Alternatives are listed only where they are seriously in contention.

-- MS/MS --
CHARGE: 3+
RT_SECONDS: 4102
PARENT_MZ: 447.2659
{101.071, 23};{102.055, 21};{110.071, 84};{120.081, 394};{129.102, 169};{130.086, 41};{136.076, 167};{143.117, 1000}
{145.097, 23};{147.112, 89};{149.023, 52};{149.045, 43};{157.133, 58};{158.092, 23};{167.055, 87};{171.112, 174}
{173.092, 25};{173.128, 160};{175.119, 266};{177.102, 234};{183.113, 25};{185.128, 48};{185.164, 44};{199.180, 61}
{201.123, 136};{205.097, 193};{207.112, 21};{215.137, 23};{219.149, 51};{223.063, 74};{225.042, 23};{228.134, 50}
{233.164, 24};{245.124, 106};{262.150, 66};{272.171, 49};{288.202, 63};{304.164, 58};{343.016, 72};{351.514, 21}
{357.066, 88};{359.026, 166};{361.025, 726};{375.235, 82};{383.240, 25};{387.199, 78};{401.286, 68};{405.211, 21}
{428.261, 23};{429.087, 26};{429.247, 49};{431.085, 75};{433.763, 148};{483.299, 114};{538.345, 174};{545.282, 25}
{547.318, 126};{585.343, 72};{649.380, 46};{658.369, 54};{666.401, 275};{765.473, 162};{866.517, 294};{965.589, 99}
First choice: GIGFVTVQHLLR (99%)
Modified residues: none | Molecular formula: C62H102N18O15 | Precursor error: -1.0 ppm | Share of listed intensity explained: 60% | Bonds covered: 11 of 11 | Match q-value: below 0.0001 | Protein match: 15-hydroxyprostaglandin dehydrogenase [NAD(+)] (103315740, A0A7M7H8T2) | Location: 16-27 | Protein's organism: Nasonia vitripennis | Residues whose order the peaks leave open: none
Marked peaks: 143.117 a2 | 120.081 F immonium | 866.517 y7 | 666.401 y5 | 175.119 y1 | 177.102 int(GF-28) | 205.097 int(GF) | 171.112 b2 | 538.345 y4 | 765.473 y6 | 173.128 int(VT-28) | 433.763 y7(2+) | 201.123 int(VT) | 483.299 y8(2+) | 965.589 y8 | 110.071 H immonium | 585.343 y10(2+) | 401.286 y3 | 288.202 y2 | 304.164 int(GFV) | 228.134 b3 | 649.380 y5-17 | 183.113 int(VT-18) | 383.240 y6(2+) | 158.092 y1-17 | 101.071 Q immonium | 428.261 y11(3+) | 405.211 int(GFVT)

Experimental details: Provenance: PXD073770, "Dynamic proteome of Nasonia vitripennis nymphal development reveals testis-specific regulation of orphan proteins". The sample was sourced from Nasonia vitripennis. Digested with trypsin. Measured on Q Exactive HF.